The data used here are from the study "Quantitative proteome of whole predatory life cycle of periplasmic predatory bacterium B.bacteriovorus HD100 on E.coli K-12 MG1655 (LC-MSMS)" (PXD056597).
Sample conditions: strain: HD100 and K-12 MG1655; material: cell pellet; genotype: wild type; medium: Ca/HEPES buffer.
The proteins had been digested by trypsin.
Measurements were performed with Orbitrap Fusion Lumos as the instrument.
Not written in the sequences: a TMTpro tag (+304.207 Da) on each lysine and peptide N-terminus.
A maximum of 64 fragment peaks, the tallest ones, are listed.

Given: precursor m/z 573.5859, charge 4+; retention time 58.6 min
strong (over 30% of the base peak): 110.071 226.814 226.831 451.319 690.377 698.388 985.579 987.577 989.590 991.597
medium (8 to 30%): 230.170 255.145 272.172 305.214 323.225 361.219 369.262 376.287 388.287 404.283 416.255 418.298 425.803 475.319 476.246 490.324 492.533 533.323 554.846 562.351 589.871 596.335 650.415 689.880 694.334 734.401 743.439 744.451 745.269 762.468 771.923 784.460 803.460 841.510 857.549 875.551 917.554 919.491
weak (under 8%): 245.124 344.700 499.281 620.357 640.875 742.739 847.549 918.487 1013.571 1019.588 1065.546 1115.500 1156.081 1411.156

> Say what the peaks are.
451.319 → y1 +K
650.415 → y3 +AQ
418.298 → b1 +L
533.323 → b2 +D
620.357 → b3 +S
734.401 → b4 +N
640.875 → b7²⁺ +GGK
698.388 → b8²⁺ +D
771.923 → b9²⁺ +F
562.351 → y2-NH3
689.880 → b8-NH3²⁺
305.214 → cleaved tag

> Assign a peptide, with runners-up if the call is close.
LDSNGGKDFVAQK
Confidence: near certain

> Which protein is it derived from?
Putative signal peptide protein containing LysM motif (Bd2473, Q6MKC8), residues 322 to 334.

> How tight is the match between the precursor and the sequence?
Since the calculated m/z is 573.5848, the error works out to +1.8 ppm.

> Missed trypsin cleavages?
missed=1; after K7.